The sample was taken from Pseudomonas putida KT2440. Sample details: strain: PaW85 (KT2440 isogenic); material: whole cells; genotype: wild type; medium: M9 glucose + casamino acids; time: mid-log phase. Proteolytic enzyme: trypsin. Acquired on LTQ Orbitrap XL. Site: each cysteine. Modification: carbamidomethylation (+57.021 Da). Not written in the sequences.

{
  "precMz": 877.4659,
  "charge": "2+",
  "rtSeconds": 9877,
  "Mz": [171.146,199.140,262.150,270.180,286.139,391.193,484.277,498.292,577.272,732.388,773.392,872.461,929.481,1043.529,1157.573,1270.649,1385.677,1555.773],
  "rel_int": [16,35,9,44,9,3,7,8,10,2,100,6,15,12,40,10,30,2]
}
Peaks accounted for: y2 +SR 262.150, y3 +E 391.193, y4 +W 577.272, y6 +PV 773.392, y7 +V 872.461, y8 +G 929.481, y9 +N 1043.529, y10 +N 1157.573, y11 +I 1270.649, y12 +D 1385.677, y14 +AV 1555.773, b3 +VVA 270.180, b5 +VD 484.277, a2 171.146, internal-AVD 286.139
Peptide candidates:
- VVAVDINNGVPVWESR (confident, 99%)
Formula: C78H124N22O24
Theoretical neutral mass: 1752.9159 Da
Matched intensity: 88%
Taxon: Pseudomonas putida